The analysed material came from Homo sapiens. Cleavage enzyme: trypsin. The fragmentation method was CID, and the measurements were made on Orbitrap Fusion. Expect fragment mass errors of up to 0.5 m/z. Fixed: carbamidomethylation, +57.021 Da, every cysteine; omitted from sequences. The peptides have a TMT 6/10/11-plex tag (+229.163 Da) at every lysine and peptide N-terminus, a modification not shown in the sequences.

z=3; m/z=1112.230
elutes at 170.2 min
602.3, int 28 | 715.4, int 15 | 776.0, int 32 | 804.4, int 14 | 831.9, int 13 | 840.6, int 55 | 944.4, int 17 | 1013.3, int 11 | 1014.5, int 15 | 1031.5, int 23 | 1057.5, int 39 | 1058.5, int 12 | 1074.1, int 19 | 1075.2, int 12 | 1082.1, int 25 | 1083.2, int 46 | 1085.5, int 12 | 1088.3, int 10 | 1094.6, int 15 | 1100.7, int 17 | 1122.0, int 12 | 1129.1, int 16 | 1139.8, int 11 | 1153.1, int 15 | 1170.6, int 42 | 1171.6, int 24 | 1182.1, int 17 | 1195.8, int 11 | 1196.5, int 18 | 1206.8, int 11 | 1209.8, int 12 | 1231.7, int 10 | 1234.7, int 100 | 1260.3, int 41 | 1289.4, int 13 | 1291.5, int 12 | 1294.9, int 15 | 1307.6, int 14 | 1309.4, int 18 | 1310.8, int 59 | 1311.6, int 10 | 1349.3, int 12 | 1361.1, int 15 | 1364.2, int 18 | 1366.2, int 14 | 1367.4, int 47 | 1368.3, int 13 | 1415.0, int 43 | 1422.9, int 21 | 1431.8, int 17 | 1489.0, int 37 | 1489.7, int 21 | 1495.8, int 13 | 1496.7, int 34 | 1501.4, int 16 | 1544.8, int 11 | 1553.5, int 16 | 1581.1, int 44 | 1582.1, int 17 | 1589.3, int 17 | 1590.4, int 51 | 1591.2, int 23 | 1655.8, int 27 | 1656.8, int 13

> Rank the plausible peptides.
ENEITGALLPCLDESRFENLGVSSLGER
Chance of being right: 0.99
Alternatives: none

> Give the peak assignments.
1310.8  y24(2+)
840.6  y15(2+)
1367.4  y25(2+)
1083.2  y19(2+)
1581.1  b27(2+)
1170.6  b9
1260.3  y23(2+)
1057.5  b8
1489.0  y27(2+)
776.0  y14(2+)
602.3  b3
1655.8  b13
1171.6  b9+i
1031.5  y10
1074.1  y19-H2O(2+)
944.4  b7
1431.8  y26(2+)
1294.9  b21(2+)
1014.5  b16(2+) or y10-NH3
715.4  b4
804.4  y8
1307.6  y12
1656.8  b13+i
1058.5  b8+i
1209.8  b19(2+)
1139.8  y20(2+)
1231.7  y22(2+)
1088.3  b17(2+)

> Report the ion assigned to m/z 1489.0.
The m/z 1489.0 peak is y27(2+), meaning the last 27 residues (NEITGALLPCLDESRFENLGVSSLGER), charge 2+.

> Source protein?
Deoxynucleoside triphosphate triphosphohydrolase SAMHD1 (SAMHD1, Q9Y3Z3), residues 70 to 97.